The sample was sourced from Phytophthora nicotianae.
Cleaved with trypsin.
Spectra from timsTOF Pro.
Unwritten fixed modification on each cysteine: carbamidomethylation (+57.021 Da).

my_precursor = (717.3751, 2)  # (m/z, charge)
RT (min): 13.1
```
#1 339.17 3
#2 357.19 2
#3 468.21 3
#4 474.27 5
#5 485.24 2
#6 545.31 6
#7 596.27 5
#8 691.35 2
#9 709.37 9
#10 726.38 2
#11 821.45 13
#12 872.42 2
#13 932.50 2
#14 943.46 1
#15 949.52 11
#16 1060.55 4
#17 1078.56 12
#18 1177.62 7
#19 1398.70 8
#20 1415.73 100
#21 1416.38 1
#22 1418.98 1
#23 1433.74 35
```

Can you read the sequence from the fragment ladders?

For the precursor at m/z 717.3751 in charge state 2+, the neutral mass is 1432.736 Da.

y ladder, read from the C-terminal end, beginning with water plus a proton (19.018):
y(n) 474.27: +455.25 = a gap, left open
y(n) 545.31: +71.04 = A
y(n) 821.45: +276.14 = a gap consistent with L/I + Y
y(n) 949.52: +128.07 = Q
y(n) 1078.56: +129.04 = E
y(n) 1177.62: +99.06 = V
Going from the last y ion to the whole peptide (MH+): 256.12 = maybe Q + Q

b series from the N-terminal end, starting value H+ (1.007):
b(n) 485.24: +484.23 = a gap, left open
b(n) 726.38: +241.14 = a gap consistent with L/I + Q

From b 726.38, y 821.45 and the neutral mass: 113.08 = L/I
From b 726.38, y 545.31 and the neutral mass: 163.06 = Y

These steps get as far as <256.12>VEQLYA<455.25>, leaving the gaps open. Each L may be isoleucine.

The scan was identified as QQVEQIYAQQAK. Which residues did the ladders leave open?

- QQ: calculated 256.117, observed 256.12
- QQAK: calculated 455.249, observed 455.25
Whole peptide: calculated 1432.731 Da, measured 1432.736.

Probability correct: 99%
Fragment ions: 1433.74 [p+], 821.45 [y7+], 1078.56 [y9+], 949.52 [y8+], 1177.62 [y10+], 545.31 [y5+], 474.27 [y4+], 596.27 [b5-NH3+], 1060.55 [y9-H2O+], 468.21 [b4-NH3+], 339.17 [b3-NH3+], 726.38 [b6+], 872.42 [b7-NH3+], 485.24 [b4+], 943.46 [b8-NH3+]